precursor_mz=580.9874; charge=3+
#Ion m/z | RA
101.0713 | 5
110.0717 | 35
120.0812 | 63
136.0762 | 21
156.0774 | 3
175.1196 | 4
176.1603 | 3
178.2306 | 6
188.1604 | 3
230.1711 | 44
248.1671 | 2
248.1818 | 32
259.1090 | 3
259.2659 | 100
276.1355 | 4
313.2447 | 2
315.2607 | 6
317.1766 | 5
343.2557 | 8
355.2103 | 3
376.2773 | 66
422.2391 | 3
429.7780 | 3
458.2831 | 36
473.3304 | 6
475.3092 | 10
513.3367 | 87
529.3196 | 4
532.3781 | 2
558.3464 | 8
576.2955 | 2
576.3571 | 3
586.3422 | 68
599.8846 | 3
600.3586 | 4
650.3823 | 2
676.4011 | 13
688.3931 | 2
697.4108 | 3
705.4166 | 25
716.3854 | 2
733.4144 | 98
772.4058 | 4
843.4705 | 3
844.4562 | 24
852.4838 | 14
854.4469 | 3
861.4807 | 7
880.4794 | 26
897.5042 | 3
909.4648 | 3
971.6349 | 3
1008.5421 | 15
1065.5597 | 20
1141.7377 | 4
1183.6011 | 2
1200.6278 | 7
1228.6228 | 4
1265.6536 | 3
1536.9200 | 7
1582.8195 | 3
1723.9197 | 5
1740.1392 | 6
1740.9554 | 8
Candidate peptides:
1. [TMT6plex]-LDQFFQGYHK[TMT6plex], 99%
PTMs: a TMT 6/10/11-plex tag on the N-terminus and a TMT 6/10/11-plex tag on K10
Calculated monoisotopic mass: 1739.9401 Da
Explained intensity: 73%
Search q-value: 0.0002
Protein's organism: Bacillus subtilis
Residues the ladder does not order: none
Marked peaks:
- imm(Q), 101.0713
- imm(H), 110.0717
- imm(F), 120.0812
- imm(Y), 136.0762
- tag ion, 230.1711
- int. QF, 276.1355
- a1, 315.2607
- b1, 343.2557
- y1, 376.2773
- b2, 458.2831
- y2, 513.3367
- a3, 558.3464
- b3, 586.3422
- y3, 676.4011
- a4, 705.4166
- b4-17, 716.3854
- b4, 733.4144
- y5-17, 844.4562
- a5, 852.4838
- y5, 861.4807
- b5, 880.4794
- b6, 1008.5421
- b7, 1065.5597
- a8, 1200.6278
- b8, 1228.6228
- prec, 1740.9554

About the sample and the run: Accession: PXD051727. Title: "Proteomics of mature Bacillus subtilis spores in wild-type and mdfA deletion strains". The material is from Bacillus subtilis PY79. Experimental condition: strain: PY79; material: mature spores; extract: high pH reversed-phase peptide fraction; fraction: 7. Digestion of the proteins employed trypsin. Instrument: Orbitrap Fusion.